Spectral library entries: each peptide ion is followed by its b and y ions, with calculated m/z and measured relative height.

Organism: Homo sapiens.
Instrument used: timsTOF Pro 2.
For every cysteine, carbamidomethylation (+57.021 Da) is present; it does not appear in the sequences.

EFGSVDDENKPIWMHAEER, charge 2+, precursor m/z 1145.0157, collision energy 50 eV
304.162 : 100 (y2)
433.204 : 59 (y3)
1071.504 : 74 (y8)
1168.557 : 59 (y9)
1296.652 : 34 (y10)
1410.695 : 38 (y11)

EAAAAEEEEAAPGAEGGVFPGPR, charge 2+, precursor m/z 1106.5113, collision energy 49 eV
272.124 : 87 (b3)
426.246 : 69 (y4)
543.241 : 100 (b6)
573.314 : 48 (y5)
672.284 : 75 (b7)
786.426 : 22 (y8)
801.326 : 51 (b8)
915.468 : 66 (y9)
930.369 : 79 (b9)
986.505 : 51 (y10)
1001.406 : 66 (b10)
1072.443 : 42 (b11)
1140.580 : 62 (y12)
1169.496 : 27 (b12)
1211.617 : 62 (y13)
1282.654 : 81 (y14)
1411.696 : 53 (y15)
1540.739 : 84 (y16)

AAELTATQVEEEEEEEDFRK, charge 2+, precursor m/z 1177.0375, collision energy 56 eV
272.124 : 30 (b3)
385.208 : 56 (b4)
450.282 : 33 (y3)
486.256 : 60 (b5)
565.309 : 29 (y4)
658.341 : 100 (b7)
694.352 : 70 (y5)
786.399 : 41 (b8)
885.468 : 39 (b9)
1081.480 : 69 (y8)
1210.522 : 40 (y9)
1272.595 : 46 (b12)
1401.638 : 43 (b13)
1567.676 : 26 (y12)

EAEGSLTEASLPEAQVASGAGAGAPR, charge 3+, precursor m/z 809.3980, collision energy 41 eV
528.289 : 68 (y6)
556.794 : 90 (y13++)
587.267 : 50 (b6)
599.326 : 52 (y7)
656.347 : 63 (y8)
669.842 : 74 (y15++)
743.379 : 99 (y9)
769.900 : 75 (y17++)
814.417 : 88 (y10)
817.357 : 33 (b8)
888.395 : 70 (b9)
913.485 : 100 (y11)
975.427 : 45 (b10)
1041.544 : 22 (y12)
1088.511 : 45 (b11)
1112.581 : 48 (y13)
1113.553 : 55 (y24++)
1338.676 : 41 (y15)
1385.643 : 7 (b14)

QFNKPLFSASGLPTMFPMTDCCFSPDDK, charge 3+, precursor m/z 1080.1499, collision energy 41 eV
262.140 : 27 (y2)
474.219 : 63 (y4)
518.272 : 22 (b4)
561.251 : 55 (y5)
589.304 : 84 (b11++)
645.846 : 38 (b12++)
736.778 : 35 (y12++)
744.896 : 40 (b14++)
810.416 : 100 (b15++)
875.477 : 35 (b7)
883.950 : 47 (b16++)
932.477 : 43 (b17++)
974.883 : 39 (y16++)
1028.381 : 22 (y8)
1033.547 : 8 (b9)
1059.936 : 27 (y18++)
1106.034 : 27 (b20++)
1143.408 : 25 (y9)
1244.456 : 14 (y10)
1290.684 : 31 (b12)
1375.496 : 19 (y11)
1383.115 : 44 (b24++)
1472.549 : 21 (y12)

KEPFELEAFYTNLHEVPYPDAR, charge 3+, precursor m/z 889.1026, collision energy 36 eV
246.156 : 31 (y2)
355.198 : 36 (b3)
437.221 : 51 (b7++)
458.236 : 39 (y4)
502.266 : 32 (b4)
542.265 : 52 (y9++)
621.299 : 30 (y5)
631.309 : 26 (b5)
718.352 : 100 (y6)
791.893 : 23 (b13++)
817.420 : 52 (y7)
860.422 : 43 (b14++)
861.418 : 50 (y14++)
944.472 : 24 (b8)
946.463 : 47 (y8)
961.458 : 27 (y16++)
974.478 : 52 (b16++)
1082.521 : 26 (y18++)
1083.522 : 40 (y9)
1091.541 : 25 (b9)
1156.055 : 34 (y19++)
1204.582 : 25 (y20++)
1210.576 : 35 (b20++)
1269.103 : 37 (y21++)
1310.649 : 38 (y11)

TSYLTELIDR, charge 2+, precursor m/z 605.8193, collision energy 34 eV
290.146 : 19 (y2)
352.150 : 7 (b3)
403.230 : 29 (y3)
465.234 : 21 (b4)
516.314 : 36 (y4)
566.282 : 12 (b5)
645.357 : 34 (y5)
746.404 : 100 (y6)
859.488 : 76 (y7)
1022.552 : 43 (y8)
1109.584 : 10 (y9)